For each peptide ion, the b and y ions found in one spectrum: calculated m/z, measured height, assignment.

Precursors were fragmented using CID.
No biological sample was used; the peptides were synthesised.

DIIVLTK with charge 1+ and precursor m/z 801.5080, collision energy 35
• 229.118 70 (b2)
• 248.160 60 (y2)
• 342.202 799 (b3)
• 361.245 340 (y3)
• 441.271 999 (b4)
• 460.313 320 (y4)
• 554.355 310 (b5)
• 573.397 170 (y5)
• 655.403 280 (b6)
• 686.481 240 (y6)

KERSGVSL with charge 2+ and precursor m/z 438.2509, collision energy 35
• 132.102 185 (y1)
• 219.134 938 (y2)
• 258.145 49 (b2)
• 279.653 12 (b5 2+)
• 318.202 37 (y3)
• 329.188 358 (b6 2+)
• 372.704 999 (b7 2+)
• 374.203 25 (y7 2+)
• 375.224 37 (y4)
• 414.246 160 (b3)
• 462.256 62 (y5)
• 501.278 62 (b4)
• 558.299 62 (b5)
• 618.357 407 (y6)
• 657.368 950 (b6)
• 744.400 173 (b7)
• 747.400 876 (y7)

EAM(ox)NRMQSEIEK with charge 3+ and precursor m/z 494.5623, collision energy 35
• 201.087 20 (b2)
• 276.155 10 (y2)
• 303.161 20 (y5 2+)
• 367.190 30 (y6 2+)
• 375.157 30 (b6 2+)
• 389.239 30 (y3)
• 432.710 30 (y7 2+)
• 462.165 10 (b4)
• 482.702 999 (b8 2+)
• 510.761 90 (y8 2+)
• 518.282 40 (y4)
• 567.782 240 (y9 2+)
• 605.314 310 (y5)
• 618.266 20 (b5)
• 641.300 60 (y10 2+)
• 733.373 160 (y6)
• 864.413 60 (y7)

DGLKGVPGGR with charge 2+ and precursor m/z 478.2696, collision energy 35
• 285.666 20 (b6 2+)
• 286.140 40 (b3)
• 335.703 260 (y7 2+)
• 386.215 450 (y4)
• 392.245 40 (y8 2+)
• 414.235 20 (b4)
• 420.756 999 (y9 2+)
• 471.256 30 (b5)
• 485.283 60 (y5)
• 542.305 889 (y6)
• 570.325 160 (b6)
• 670.399 130 (y7)

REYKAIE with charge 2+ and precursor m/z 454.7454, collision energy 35
• 148.060 83 (y1)
• 261.145 178 (y2)
• 286.151 48 (b2)
• 289.158 24 (b4 2+)
• 324.677 71 (b5 2+)
• 332.182 24 (y3)
• 376.695 12 (y6 2+)
• 381.219 999 (b6 2+)
• 449.214 48 (b3)
• 577.309 535 (b4)
• 623.340 24 (y5)
• 648.346 333 (b5)
• 761.430 119 (b6)

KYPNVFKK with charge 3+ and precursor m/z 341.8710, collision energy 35
• 147.113 43 (y1)
• 211.642 130 (y3 2+)
• 261.176 130 (y4 2+)
• 275.208 174 (y2)
• 292.166 43 (b2)
• 301.668 43 (b5 2+)
• 366.724 391 (y6 2+)
• 422.276 521 (y3)
• 448.255 999 (y7 2+)
• 503.261 261 (b4)
• 521.345 43 (y4)

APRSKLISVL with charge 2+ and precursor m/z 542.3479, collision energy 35
• 231.170 50 (y2)
• 318.202 70 (y3)
• 325.198 40 (b3)
• 327.208 30 (b6 2+)
• 383.750 240 (b7 2+)
• 412.230 20 (b4)
• 427.266 140 (b8 2+)
• 431.286 20 (y4)
• 458.303 40 (y8 2+)
• 476.801 999 (b9 2+)
• 506.829 20 (y9 2+)
• 653.409 150 (b6)
• 759.497 10 (y7)
• 766.493 490 (b7)
• 853.525 60 (b8)
• 952.594 10 (b9)

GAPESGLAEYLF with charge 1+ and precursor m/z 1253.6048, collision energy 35
• 612.299 40 (b7)
• 683.336 50 (b8)
• 755.397 20 (y6)
• 812.419 170 (y7)
• 899.451 30 (y8)
• 975.442 470 (b10)
• 1088.526 999 (b11)
• 1125.546 559 (y10)

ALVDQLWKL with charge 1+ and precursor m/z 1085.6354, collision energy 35
• 399.224 80 (b4)
• 446.276 150 (y3)
• 527.282 180 (b5)
• 559.360 130 (y4)
• 640.366 669 (b6)
• 687.419 270 (y5)
• 802.446 180 (y6)
• 826.446 999 (b7)
• 901.514 110 (y7)
• 954.541 220 (b8)
• 1014.598 20 (y8)

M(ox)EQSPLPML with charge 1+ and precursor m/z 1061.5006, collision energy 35
• 360.195 230 (y3)
• 405.144 60 (b3)
• 473.279 50 (y4)
• 492.176 170 (b4)
• 570.332 529 (y5)
• 589.229 40 (b5)
• 657.364 220 (y6)
• 702.313 999 (b6)
• 785.423 80 (y7)
• 799.365 40 (b7)
• 930.406 929 (b8)

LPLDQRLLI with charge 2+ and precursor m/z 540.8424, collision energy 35
• 211.144 70 (b2)
• 245.186 50 (y2)
• 324.228 30 (b3)
• 362.211 40 (b6 2+)
• 418.753 280 (b7 2+)
• 435.774 30 (y7 2+)
• 439.255 110 (b4)
• 475.295 400 (b8 2+)
• 484.300 999 (y8 2+)
• 514.371 30 (y4)
• 642.430 140 (y5)
• 723.415 30 (b6)
• 757.457 160 (y6)
• 836.499 100 (b7)
• 870.541 170 (y7)
• 949.583 50 (b8)
• 967.594 50 (y8)